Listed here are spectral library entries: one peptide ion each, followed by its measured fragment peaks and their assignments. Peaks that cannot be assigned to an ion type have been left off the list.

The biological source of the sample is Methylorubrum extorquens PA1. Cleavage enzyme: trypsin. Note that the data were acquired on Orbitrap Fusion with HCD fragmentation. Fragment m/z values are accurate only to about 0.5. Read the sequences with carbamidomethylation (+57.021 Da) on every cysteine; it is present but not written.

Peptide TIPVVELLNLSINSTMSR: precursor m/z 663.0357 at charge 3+
157.11	7	y1-H2O
187.10	100	a2
197.18	22	b2-H2O or y3^2
215.15	14	b2
393.24	11	y3
494.28	25	y4
581.35	25	y5
677.32	7	y6-H2O
695.40	71	y6
696.39	17	y6+i
808.47	32	y7
809.40	10	y7+i
895.46	51	y8
896.48	13	y8+i
1008.58	12	y9
1122.58	18	y10
1235.85	7	y11
Probability correct: 99%